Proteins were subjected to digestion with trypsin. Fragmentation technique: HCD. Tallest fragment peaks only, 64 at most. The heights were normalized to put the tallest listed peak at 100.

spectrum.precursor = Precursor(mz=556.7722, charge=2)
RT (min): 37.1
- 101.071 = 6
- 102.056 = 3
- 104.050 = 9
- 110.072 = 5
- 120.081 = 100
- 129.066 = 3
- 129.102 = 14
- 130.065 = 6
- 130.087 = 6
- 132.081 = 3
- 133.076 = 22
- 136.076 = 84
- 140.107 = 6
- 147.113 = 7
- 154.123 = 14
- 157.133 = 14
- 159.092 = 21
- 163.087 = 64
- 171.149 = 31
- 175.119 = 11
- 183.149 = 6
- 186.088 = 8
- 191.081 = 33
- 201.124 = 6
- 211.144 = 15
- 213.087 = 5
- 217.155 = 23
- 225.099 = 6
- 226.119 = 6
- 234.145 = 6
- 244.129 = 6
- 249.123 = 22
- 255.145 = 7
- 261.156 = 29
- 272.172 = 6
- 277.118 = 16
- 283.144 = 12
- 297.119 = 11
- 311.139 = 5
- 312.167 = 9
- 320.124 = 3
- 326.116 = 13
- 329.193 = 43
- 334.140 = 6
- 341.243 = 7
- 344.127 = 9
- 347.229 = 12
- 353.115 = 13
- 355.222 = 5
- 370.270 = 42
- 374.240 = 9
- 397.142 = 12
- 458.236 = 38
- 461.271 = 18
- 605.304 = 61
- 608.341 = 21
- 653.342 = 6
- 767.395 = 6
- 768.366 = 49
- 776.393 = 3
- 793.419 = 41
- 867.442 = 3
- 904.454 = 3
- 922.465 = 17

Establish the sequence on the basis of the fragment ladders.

In neutral form, the 2+ precursor at m/z 556.7722 has a mass of 1111.530 Da.

From a start of water plus a proton (19.018), the y ions read from the C-terminal end:
y1 147.113: +128.095 = K
y2 261.156: +114.043 = N
y3 374.240: +113.084 = L/I
y4 461.271: +87.031 = S
y5 608.341: +147.070 = F
y7 793.419: +185.078 = possibly A + N, or G + Q (order not shown)
y8 922.465: +129.046 = E
MH+ exceeds the last y ion by 190.07, corresponding to F with the terminal +43.01

For the b series, read from the N-terminus and start from a proton (1.007):
b1 191.081: +190.074 = F with the terminal +43.01
b2 320.124: +129.043 = E

What the steps support is (+43.01)-FE<185.078>FSLNK; they leave the rest open. Mass does not tell L from I, so L stands for either.

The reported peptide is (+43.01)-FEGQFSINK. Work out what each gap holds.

185.078 = GQ (calculated 185.080)
The peptide's calculated mass is 1111.530 Da.

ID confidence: 85%
Labelled peaks:
- 101.071: imm. Q
- 102.056: imm. E
- 120.081: imm. F
- 129.102: y1-H2O
- 130.087: y1-NH3
- 147.113: y1
- 163.087: a1
- 191.081: b1
- 244.129: y2-NH3
- 261.156: y2
- 320.124: b2
- 374.240: y3
- 461.271: y4
- 608.341: y5
- 776.393: y7-NH3
- 793.419: y7
- 904.454: y8-H2O
- 922.465: y8